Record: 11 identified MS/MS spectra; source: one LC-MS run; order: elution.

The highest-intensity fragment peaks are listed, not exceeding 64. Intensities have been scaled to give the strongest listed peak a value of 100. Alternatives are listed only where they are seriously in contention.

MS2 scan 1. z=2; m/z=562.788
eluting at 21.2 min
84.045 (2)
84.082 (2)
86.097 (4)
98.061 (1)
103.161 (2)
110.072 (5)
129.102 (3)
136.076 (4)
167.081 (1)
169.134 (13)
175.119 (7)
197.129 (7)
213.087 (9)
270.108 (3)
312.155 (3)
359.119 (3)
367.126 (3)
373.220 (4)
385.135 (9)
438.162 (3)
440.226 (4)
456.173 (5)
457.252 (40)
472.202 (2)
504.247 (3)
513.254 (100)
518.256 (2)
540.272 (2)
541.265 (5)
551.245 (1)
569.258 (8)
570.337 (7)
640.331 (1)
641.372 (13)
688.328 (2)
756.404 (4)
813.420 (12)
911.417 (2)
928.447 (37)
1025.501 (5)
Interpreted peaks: y1 +R = 175.119, y4 +PAN = 457.252, y5 +I = 570.337, y6 +A = 641.372, y7 +D = 756.404, y8 +G = 813.420, y9 +N[Deamidated] = 928.447, y10 +P = 1025.501, y10++ = 513.254, b2 +VP = 197.129, b3 +N[Deamidated] = 312.155, y4-NH3 = 440.226, y9-NH3 = 911.417, y10-H2O++ = 504.247, a2 = 169.134, internal PN[Deamidated] = 213.087, internal PN[Deamidated]G = 270.108, internal N[Deamidated]GDA = 359.119, internal PN[Deamidated]GD = 385.135, internal PN[Deamidated]GDA = 456.173, internal PN[Deamidated]GDAI = 569.258, Imm-L/I = 86.097
Candidate: VPN[Deamidated]GDAIPANR
Match confidence: high
Modifications: deamidation on N3 | Intensity explained: 87% | Bond coverage: 8 of 10 | Source protein: phosphoserine transaminase (Pden_0813, A1B081) | Measured neutral mass: 1123.561 Da

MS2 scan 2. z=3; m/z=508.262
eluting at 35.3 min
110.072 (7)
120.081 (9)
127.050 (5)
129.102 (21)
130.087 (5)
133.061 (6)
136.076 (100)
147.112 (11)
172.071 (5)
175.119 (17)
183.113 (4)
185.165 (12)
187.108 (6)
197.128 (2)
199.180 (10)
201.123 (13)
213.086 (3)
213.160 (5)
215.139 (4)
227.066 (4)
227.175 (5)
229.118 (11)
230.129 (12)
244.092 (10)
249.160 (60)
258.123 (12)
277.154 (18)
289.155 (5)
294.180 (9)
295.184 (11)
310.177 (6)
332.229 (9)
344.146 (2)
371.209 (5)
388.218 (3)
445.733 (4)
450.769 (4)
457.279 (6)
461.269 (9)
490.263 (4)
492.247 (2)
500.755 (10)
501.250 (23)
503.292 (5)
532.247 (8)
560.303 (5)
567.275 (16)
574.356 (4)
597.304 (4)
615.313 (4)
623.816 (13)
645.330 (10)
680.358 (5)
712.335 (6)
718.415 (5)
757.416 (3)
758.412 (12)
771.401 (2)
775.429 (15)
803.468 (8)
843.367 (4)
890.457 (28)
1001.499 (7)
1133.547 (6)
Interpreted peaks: y1 +K = 147.112, y3 +GK = 332.229, y4 +E = 461.269, y5 +L = 574.356, y7 +GS = 718.415, y8 +G = 775.429, y8++ = 388.218, y9 +N[Deamidated] = 890.457, y9++ = 445.733, y11 +DQ = 1133.547, y11++ = 567.275, y12++ +L = 623.816, y13++ +L = 680.358, b2 +YL = 277.154, y1-H2O = 129.102, y1-NH3 = 130.087, y8-H2O = 757.416, y10-H2O++ = 500.755, y10-NH3++ = 501.250, b5-H2O = 615.313, a2 = 249.160, internal SL-H2O = 183.113, internal LL-CO = 199.180, internal SL = 201.123, internal LL = 227.175, internal LD = 229.118, internal DQ = 244.092, Imm-Y = 136.076
Candidate: YLLDQN[Deamidated]GGSLEGKK
Match confidence: high
Modifications: deamidation on N6 | Intensity explained: 64% | Bond coverage: 10 of 13 | Source protein: Amino acid/amide ABC transporter substrate-binding protein, HAAT family (Pden_0052, A1AY25) | Measured neutral mass: 1521.764 Da

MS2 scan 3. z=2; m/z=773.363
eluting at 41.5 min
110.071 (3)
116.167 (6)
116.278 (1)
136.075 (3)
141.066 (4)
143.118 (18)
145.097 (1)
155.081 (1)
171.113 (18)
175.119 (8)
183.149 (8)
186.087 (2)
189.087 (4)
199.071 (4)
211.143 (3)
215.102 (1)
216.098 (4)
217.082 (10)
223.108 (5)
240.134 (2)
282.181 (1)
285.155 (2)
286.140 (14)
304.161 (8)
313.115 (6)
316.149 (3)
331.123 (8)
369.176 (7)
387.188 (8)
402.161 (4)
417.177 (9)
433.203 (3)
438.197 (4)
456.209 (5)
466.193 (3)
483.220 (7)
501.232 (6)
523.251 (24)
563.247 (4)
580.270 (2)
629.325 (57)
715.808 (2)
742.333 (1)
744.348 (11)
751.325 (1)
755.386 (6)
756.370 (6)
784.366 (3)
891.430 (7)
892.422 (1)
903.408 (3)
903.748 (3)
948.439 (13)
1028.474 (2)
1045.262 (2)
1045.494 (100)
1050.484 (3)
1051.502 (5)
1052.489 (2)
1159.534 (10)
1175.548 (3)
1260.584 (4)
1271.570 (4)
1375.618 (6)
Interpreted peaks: y1 +R = 175.119, y2 +E = 304.161, y3 +E = 433.203, y5 +PV = 629.325, y6 +D = 744.348, y7 +F = 891.430, y8 +G = 948.439, y9 +P = 1045.494, y9++ = 523.251, y10 +N = 1159.534, y10++ = 580.270, y11 +T = 1260.584, y12 +D = 1375.618, b2 +AV = 171.113, b3 +D = 286.140, b4 +T = 387.188, b5 +N = 501.232, y9-NH3 = 1028.474, b4-H2O = 369.176, b5-H2O = 483.220, b8-H2O = 784.366, a2 = 143.118, internal PG = 155.081, internal DT-CO = 189.087, internal DT-H2O = 199.071, internal VD = 215.102, internal TN = 216.098, internal DT = 217.082, internal DTN-H2O = 313.115, internal VDT = 316.149, internal DTN = 331.123, internal PGFD = 417.177
Candidate: AVDTNPGFDPVEER
Match confidence: high
Modifications: none | Intensity explained: 79% | Bond coverage: 11 of 13 | Source protein: Uracil-xanthine permease (Pden_3917, A1B8Y9) | Measured neutral mass: 1544.711 Da

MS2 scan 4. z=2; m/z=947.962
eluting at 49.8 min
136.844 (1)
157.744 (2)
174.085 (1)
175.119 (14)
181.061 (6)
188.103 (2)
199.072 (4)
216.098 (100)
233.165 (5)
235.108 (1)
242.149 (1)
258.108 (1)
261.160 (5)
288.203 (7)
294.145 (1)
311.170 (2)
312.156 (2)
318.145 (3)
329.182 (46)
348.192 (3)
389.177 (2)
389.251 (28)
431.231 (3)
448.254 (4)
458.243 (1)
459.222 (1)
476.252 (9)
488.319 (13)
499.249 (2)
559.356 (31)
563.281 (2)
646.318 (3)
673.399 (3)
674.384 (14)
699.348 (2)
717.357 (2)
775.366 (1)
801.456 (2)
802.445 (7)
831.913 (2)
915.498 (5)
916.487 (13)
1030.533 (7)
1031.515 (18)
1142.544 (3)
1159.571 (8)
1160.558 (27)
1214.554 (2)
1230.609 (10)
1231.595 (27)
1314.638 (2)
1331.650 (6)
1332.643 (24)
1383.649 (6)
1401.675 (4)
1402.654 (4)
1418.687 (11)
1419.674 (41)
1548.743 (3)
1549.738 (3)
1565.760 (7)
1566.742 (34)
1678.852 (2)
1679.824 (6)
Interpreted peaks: y1 +R = 175.119, y2 +I = 288.203, y3 +T = 389.251, y4 +V = 488.319, y5 +A = 559.356, y6 +N[Deamidated] = 674.384, y7 +Q = 802.445, y8 +N = 916.487, y9 +D = 1031.515, y10 +E = 1160.558, y11 +A = 1231.595, y12 +T = 1332.643, y13 +S = 1419.674, y14 +F = 1566.742, y15 +I = 1679.824, b2 +SQ = 216.098, b3 +I = 329.182, b4 +F = 476.252, b5 +S = 563.281, y10-H2O = 1142.544, y11-NH3 = 1214.554, y12-H2O = 1314.638, y13-NH3 = 1402.654, y14-H2O = 1548.743, y14-NH3++ = 775.366, b2-NH3 = 199.072, b3-H2O = 311.170, b3-NH3 = 312.156, b4-H2O = 458.243, b4-NH3 = 459.222, b6-H2O = 646.318, b7-H2O = 717.357, a2 = 188.103, a4 = 448.254, internal IF-CO = 233.165, internal FS = 235.108, internal QI = 242.149, internal IF = 261.160, internal IFS = 348.192, y14-H2O 13C = 1549.738
Candidate: SQIFSTAEDNQN[Deamidated]AVTIR
Match confidence: fairly high
Lower-ranked matches: SQIFSTAEDN[Deamidated]QNAVTIR (very low)
Modifications: deamidation on N12 | Intensity explained: 84% | Bond coverage: 15 of 16 | Source protein: Chaperone protein DnaK (dnaK, A1B4E9) | Measured neutral mass: 1893.909 Da

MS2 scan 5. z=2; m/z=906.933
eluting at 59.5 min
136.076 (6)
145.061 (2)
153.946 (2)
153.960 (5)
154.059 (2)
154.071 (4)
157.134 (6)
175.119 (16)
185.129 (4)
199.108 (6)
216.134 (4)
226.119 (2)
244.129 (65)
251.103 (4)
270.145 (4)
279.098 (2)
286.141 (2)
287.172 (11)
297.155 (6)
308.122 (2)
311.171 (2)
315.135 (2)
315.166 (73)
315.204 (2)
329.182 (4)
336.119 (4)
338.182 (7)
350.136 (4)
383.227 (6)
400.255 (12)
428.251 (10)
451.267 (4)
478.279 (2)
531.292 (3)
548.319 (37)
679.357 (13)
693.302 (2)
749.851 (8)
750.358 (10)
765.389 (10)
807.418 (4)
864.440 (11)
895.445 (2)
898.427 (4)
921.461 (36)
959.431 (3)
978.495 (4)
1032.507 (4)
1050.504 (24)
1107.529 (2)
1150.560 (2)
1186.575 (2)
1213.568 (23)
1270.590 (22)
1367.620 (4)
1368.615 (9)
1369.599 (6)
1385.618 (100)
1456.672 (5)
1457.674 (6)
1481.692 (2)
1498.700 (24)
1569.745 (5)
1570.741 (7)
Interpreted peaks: y1 +R = 175.119, y2 +Y = 338.182, y3 +L = 451.267, y4 +P = 548.319, y5 +M = 679.357, y6 +Q = 807.418, y7 +G = 864.440, y8 +G = 921.461, y9 +E = 1050.504, y10 +Y = 1213.568, y11 +G = 1270.590, y12 +N[Deamidated] = 1385.618, y13 +L = 1498.700, y13++ = 749.851, y14 +A = 1569.745, b2 +SG = 145.061, b3 +V = 244.129, b4 +A = 315.166, b5 +L = 428.251, y4-NH3 = 531.292, b3-H2O = 226.119, b4-H2O = 297.155, b15-H2O = 1457.674, a3 = 216.134, a4 = 287.172, a5 = 400.255, parent-NH3++ = 898.427, internal AL-CO = 157.134, internal AL = 185.129, internal LN[Deamidated]G = 286.141, internal N[Deamidated]GY = 336.119, internal GYE = 350.136, Imm-Y = 136.076, y13++ 13C = 750.358, y14 13C = 1570.741
Candidate: SGVALN[Deamidated]GYEGGQMPLYR
Match confidence: high
Modifications: deamidation on N6 | Intensity explained: 85% | Bond coverage: 15 of 16 | Source protein: Large ribosomal subunit protein uL15 (rplO, A1B047) | Measured neutral mass: 1811.851 Da

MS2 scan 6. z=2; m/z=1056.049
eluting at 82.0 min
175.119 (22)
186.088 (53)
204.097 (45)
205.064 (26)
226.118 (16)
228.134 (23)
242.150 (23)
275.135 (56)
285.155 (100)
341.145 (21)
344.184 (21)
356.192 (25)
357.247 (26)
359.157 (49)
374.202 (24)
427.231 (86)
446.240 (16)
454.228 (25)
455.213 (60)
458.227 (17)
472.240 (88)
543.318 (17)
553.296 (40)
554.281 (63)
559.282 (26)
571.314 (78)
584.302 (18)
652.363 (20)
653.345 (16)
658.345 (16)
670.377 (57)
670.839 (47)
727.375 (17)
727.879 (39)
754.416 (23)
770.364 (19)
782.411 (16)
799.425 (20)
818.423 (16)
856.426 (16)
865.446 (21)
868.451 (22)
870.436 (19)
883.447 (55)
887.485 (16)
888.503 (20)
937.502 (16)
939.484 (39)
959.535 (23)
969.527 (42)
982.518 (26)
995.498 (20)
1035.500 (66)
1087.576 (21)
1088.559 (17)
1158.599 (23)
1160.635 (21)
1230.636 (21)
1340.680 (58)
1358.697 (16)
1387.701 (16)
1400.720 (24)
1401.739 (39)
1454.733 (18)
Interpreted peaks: y2 +AN = 204.097, y3 +A = 275.135, y4 +V = 374.202, y6 +GQ = 559.282, y7 +V = 658.345, b3 +QTE = 359.157, b4 +I = 472.240, b5 +V = 571.314, b6 +V = 670.377, b7 +E = 799.425, b8 +G = 856.426, b9 +I = 969.527, b12 +DQQ = 1340.680, y2-H2O = 186.088, y4-H2O = 356.192, y8-NH3 = 754.416, b3-H2O = 341.145, b4-H2O = 454.228, b4-NH3 = 455.213, b5-H2O = 553.296, b5-NH3 = 554.281, b6-H2O = 652.363, b6-NH3 = 653.345, internal QV = 228.134, internal QL = 242.150, internal VGQ = 285.155, internal TEI = 344.184
Candidate: QTEIVVEGIDQQLVGQVAAN
Match confidence: high
Modifications: none | Intensity explained: 53% | Bond coverage: 13 of 19 | Source protein: Large ribosomal subunit protein uL6 (rplF, A1B042) | Measured neutral mass: 2110.083 Da

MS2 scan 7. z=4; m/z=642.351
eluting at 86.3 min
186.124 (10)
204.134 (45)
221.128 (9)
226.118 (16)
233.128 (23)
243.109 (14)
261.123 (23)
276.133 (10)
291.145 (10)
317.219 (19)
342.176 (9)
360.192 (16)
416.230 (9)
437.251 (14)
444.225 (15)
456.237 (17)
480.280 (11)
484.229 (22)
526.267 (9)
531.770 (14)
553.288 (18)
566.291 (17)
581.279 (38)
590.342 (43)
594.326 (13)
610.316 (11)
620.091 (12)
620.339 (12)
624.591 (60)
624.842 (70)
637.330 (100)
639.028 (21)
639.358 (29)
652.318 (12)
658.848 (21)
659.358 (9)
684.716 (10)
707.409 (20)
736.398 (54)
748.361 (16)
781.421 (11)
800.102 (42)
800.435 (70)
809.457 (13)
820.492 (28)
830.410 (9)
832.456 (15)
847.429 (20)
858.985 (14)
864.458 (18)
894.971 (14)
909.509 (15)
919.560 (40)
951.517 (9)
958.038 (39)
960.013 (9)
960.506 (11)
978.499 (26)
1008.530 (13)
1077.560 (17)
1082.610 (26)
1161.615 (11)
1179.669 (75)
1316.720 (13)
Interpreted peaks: y2 +GK = 204.134, y3 +L = 317.219, y4 +Y = 480.280, y5 +N = 594.326, y6 +L = 707.409, y7 +L = 820.492, y8 +V = 919.560, y9 +Y = 1082.610, y10 +P = 1179.669, y10++ = 590.342, y11 +H = 1316.720, y14++ +TTV = 809.457, y15++ +V = 858.985, y16++ +T = 909.509, y17++ +P = 958.038, y17+++ = 639.028, y18+++ +H = 684.716, y22+++ = 800.102, y23+++ +P = 832.456, y23++++ = 624.591, b3 +APG = 226.118, b5 +AF = 444.225, b7 +AH = 652.318, y2-H2O = 186.124, a5 = 416.230, internal PY-CO = 233.128, internal PY = 261.123, internal GAF = 276.133, internal PYV = 360.192, internal PGAFAH = 581.279, y23++++ 13C = 624.842, y17+++ 13C = 639.358, y22+++ 13C = 800.435
Candidate: APGAFAHPTVTTVHPYVLLNYLGK
Match confidence: high
Modifications: none | Intensity explained: 62% | Bond coverage: 19 of 23 | Source protein: Oligoendopeptidase, pepF/M3 family (Pden_1832, A1B335) | Measured neutral mass: 2565.375 Da

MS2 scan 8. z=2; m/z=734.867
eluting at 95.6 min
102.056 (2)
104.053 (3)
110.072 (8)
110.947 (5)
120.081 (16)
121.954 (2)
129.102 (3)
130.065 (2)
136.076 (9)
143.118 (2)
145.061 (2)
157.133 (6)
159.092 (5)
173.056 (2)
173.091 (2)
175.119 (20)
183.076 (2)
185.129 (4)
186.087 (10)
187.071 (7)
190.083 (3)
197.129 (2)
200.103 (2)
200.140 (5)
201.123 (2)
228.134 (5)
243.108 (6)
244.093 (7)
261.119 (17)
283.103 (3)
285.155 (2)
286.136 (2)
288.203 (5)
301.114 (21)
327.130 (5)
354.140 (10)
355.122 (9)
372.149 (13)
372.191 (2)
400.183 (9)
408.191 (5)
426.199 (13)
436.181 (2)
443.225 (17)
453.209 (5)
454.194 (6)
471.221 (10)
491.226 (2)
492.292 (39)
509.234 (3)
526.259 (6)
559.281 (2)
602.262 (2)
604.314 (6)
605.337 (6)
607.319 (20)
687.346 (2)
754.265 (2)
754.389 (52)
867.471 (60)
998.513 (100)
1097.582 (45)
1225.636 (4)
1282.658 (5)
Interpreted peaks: y1 +R = 175.119, y2 +L = 288.203, y4 +GF = 492.292, y5 +D = 607.319, y6 +F = 754.389, y7 +L = 867.471, y8 +M = 998.513, y9 +V = 1097.582, y10 +Q = 1225.636, y11 +G = 1282.658, b2 +AN[Deamidated] = 187.071, b3 +G = 244.093, b4 +Q = 372.149, b5 +V = 471.221, b6 +M = 602.262, y10-H2O++ = 604.314, b4-H2O = 354.140, b4-NH3 = 355.122, b5-H2O = 453.209, b5-NH3 = 454.194, a5 = 443.225, internal N[Deamidated]G-CO = 145.061, internal N[Deamidated]G = 173.056, internal GQ = 186.087, internal QV-CO = 200.140, internal QV = 228.134, internal GQV = 285.155, internal N[Deamidated]GQ = 301.114, internal N[Deamidated]GQV = 400.183, Imm-M = 104.053, Imm-F = 120.081
Candidate: AN[Deamidated]GQVMLFDGFLR
Match confidence: high
Modifications: deamidation on N2 | Intensity explained: 79% | Bond coverage: 10 of 12 | Source protein: DNA topoisomerase 1 (topA, A1AZS7) | Measured neutral mass: 1467.719 Da

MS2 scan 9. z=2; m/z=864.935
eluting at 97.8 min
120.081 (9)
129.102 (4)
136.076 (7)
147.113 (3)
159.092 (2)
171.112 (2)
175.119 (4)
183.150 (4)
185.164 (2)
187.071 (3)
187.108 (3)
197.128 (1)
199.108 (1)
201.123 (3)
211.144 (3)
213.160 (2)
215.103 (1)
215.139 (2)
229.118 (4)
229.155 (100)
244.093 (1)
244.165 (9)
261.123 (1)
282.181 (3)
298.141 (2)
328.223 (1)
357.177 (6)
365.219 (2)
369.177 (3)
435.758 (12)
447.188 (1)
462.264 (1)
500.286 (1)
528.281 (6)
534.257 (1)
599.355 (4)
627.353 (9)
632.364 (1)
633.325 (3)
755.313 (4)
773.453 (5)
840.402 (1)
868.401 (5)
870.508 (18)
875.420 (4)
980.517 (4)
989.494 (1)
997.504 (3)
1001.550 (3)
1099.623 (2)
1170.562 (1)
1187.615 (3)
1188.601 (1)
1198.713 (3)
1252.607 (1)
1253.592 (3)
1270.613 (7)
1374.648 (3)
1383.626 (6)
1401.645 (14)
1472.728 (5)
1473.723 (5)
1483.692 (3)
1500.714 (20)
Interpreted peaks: y2 +PL = 229.155, y3 +V = 328.223, b2 +DV = 215.103, b5 +TAF = 534.257, b6 +V = 633.325, b10 = 997.504, b13 +GDT = 1270.613, b14 +M = 1401.645, b15 +V = 1500.714, y2-H2O = 211.144, b3-H2O = 298.141, b4-H2O = 369.177, b13-H2O = 1252.607, b14-H2O = 1383.626, a2 = 187.108, a15 = 1472.728, internal LG = 171.112, internal VL-CO = 185.164, internal VP = 197.128, internal VT = 201.123, internal VL = 213.160, internal DTMV = 447.188, Imm-F = 120.081, a15 13C = 1473.723
Candidate: DVTAFVLGGHGDTMVPL
Match confidence: fairly high
Modifications: none | Intensity explained: 56% | Bond coverage: 7 of 16 | Source protein: Malate dehydrogenase (mdh, A1AZH9) | Measured neutral mass: 1727.855 Da

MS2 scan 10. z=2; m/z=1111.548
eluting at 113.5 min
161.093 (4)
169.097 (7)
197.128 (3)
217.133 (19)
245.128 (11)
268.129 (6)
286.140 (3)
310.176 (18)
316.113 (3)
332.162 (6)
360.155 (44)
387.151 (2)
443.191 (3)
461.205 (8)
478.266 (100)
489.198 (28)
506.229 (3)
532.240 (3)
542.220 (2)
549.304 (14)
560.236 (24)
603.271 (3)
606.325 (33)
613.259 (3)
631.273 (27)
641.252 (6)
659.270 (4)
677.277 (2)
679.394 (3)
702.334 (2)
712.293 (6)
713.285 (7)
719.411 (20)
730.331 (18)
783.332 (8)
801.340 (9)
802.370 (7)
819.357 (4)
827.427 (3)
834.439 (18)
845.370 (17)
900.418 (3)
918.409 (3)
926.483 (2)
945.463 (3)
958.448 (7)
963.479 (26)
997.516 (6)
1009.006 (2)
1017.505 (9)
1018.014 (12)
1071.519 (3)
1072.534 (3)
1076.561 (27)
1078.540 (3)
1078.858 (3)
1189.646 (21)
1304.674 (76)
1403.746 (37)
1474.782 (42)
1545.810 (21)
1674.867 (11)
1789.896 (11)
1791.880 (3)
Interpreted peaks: y2 +YK = 310.176, y4 +PA = 478.266, y5 +A = 549.304, y6 +G = 606.325, y7 +L = 719.411, y8 +D = 834.439, y9 +E = 963.479, y10 +L = 1076.561, y11 +L = 1189.646, y12 +D = 1304.674, y13 +V = 1403.746, y14 +A = 1474.782, y15 +A = 1545.810, y16 +E = 1674.867, y17 +D = 1789.896, y19++ +PF = 1017.505, b3 +STP = 286.140, b6 +FDE = 677.277, b8 +AA = 819.357, b9 +V = 918.409, y9-H2O = 945.463, y19-NH3++ = 1009.006, b3-H2O = 268.129, b6-H2O = 659.270, b8-H2O = 801.340, b9-H2O = 900.418, a2 = 161.093, internal AP = 169.097, internal PF-CO = 217.133, internal PF = 245.128, internal DEA = 316.113, internal PAY = 332.162, internal PFD = 360.155, internal DEAA = 387.151, internal TPFD = 461.205, internal PFDE = 489.198, internal PFDEA = 560.236, internal PFDEAA = 631.273, y19++ 13C = 1018.014
Candidate: STPFDEAAVDLLEDLGAPAYK
Match confidence: high
Modifications: none | Intensity explained: 85% | Bond coverage: 17 of 20 | Source protein: N-acetylneuraminate synthase (Pden_3556, A1B7Y2) | Measured neutral mass: 2221.081 Da

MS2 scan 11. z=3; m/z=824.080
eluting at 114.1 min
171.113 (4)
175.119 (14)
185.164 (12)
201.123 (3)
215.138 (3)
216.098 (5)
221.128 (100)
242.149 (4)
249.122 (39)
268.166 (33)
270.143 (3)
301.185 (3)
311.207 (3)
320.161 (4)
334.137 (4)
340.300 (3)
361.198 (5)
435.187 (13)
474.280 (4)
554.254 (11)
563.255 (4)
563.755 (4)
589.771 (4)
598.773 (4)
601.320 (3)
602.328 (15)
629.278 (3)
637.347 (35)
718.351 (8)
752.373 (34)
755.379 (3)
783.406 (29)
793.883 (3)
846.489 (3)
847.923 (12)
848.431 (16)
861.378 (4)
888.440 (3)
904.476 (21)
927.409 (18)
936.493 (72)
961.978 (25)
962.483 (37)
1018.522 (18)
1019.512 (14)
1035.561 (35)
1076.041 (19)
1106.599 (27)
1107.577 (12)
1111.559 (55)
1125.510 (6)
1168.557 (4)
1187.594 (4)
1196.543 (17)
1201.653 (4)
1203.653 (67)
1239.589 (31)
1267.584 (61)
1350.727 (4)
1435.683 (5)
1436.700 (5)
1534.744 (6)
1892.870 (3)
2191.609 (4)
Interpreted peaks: y1 +R = 175.119, y2 +W = 361.198, y3 +L = 474.280, y4 +Y = 637.347, y5 +D = 752.373, y7 +IA = 936.493, y8 +V = 1035.561, y9 +A = 1106.599, y10 +P = 1203.653, y10++ = 602.328, y15++ = 847.923, y16++ +I = 904.476, y17++ +D = 961.978, y18++ +L = 1018.522, y19++ +D = 1076.041, y20++ +A = 1111.559, b2 +TF = 249.122, b3 +A = 320.161, b4 +D = 435.187, b8 = 927.409, b10 +PT = 1125.510, b11 +A = 1196.543, b12 +A = 1267.584, b14 +PA = 1435.683, b15 +V = 1534.744, a2 = 221.128, a11 = 1168.557, a12 = 1239.589, internal AV = 171.113, internal PAV = 268.166, internal PTA = 270.143, internal FAD = 334.137, y15++ 13C = 848.431, y17++ 13C = 962.483
Candidate: TFADLDIEPTAAPAVIADYLWR + a sodium ion in place of a proton (+21.982 Da) (site open)
Match confidence: fairly high
Source protein: NAD-dependent epimerase/dehydratase (Pden_0492, A1AZB0) | Measured neutral mass: 2469.218 Da

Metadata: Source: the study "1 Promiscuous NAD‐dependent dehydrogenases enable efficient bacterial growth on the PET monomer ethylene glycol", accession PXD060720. Organism: Paracoccus denitrificans SD1. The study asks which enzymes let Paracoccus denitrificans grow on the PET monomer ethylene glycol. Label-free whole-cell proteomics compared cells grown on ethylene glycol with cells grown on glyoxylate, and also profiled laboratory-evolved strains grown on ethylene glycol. The sample: material: cells. The protein sample was treated with trypsin for digestion. Instrument and fragmentation method: Orbitrap Exploris 480, HCD.